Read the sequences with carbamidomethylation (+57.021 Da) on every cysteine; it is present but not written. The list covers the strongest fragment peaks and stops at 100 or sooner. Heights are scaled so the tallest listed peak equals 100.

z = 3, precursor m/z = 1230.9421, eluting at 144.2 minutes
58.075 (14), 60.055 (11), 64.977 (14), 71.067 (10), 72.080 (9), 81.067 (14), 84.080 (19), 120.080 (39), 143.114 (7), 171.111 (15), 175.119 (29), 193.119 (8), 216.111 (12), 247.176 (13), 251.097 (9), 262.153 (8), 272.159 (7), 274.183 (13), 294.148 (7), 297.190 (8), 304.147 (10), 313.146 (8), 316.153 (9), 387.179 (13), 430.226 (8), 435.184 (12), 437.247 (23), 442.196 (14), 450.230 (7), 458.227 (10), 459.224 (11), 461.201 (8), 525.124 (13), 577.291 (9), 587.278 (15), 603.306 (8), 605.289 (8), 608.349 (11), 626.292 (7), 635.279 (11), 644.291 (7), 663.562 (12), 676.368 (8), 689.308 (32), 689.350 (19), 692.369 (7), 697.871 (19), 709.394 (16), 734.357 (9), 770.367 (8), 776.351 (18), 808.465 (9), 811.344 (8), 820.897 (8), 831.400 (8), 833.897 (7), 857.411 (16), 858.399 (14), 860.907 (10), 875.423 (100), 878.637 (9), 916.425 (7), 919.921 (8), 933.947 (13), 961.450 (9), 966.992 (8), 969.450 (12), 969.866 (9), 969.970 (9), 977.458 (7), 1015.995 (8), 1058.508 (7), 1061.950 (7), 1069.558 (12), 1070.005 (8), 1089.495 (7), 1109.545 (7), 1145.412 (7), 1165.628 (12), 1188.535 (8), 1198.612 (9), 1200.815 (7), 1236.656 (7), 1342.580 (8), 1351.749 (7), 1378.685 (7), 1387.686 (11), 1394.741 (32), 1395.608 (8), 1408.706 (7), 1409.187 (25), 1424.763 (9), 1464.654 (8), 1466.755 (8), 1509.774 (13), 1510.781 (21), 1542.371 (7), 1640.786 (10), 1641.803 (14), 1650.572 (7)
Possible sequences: {"AVTDAFGNVPSEFLDVGFALMDPVENFVTK(carb)YVR": "90%"}
Theoretical neutral mass: 3689.8076 Da
Precursor error: -0.8 ppm
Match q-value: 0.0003
Protein match: Poly(3-hydroxyalkanoate) polymerase subunit PhaC (phaC, I3R9Z4)
Residues: 199-231
Taxon: Haloferax mediterranei
Measured neutral mass: 3689.804 Da
Order not shown by the fragments: A1-V2, G7-N8, P10-E12, F13-L20, P23-V24, N26-F27
Fragment annotation:
mz,ion
875.423,b9+
120.080,Imm-F
1394.741,y11+
689.308,internal PSEFLD
175.119,y1+
437.247,y3+
1510.781,y12+ iso1
697.871,y11++
689.350,y11-NH3++
776.351,b8+
857.411,b9-H2O+
709.394,y5+
171.111,b2+
587.278,b6-H2O+
1641.803,y13+ iso1
858.399,b9-NH3+
387.179,b4+
1509.774,y12+
274.183,y2+
435.184,internal TDAF
1069.558,y8+
608.349,y4+
1640.786,y13+
458.227,b5+
577.291,a6+
1198.612,y9+
72.080,Imm-V
808.465,y6+
430.226,a5+
605.289,b6+
461.201,internal PSEF
1188.535,b12+
820.897,y13++
1408.706,y24++
644.291,b7-H2O+
692.369,y5-NH3+
272.159,b3+

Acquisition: The material is from Haloferax mediterranei ATCC 33500. The sample: strain: R-4 (ATCC 33500); material: membrane fraction (detergent micelles); genotype: wild type; treatment: anaerobic with 50 mM nitrate (denitrifying); time: 6 days anaerobic incubation; medium: 20% salt water with 0.5% yeast extract; extract: Triton X-100 solubilised membrane proteins; method: reversed-phase peptide LC, positive ESI QTOF, Auto MS/MS. The digest was prepared with trypsin. The fragments were produced by CID.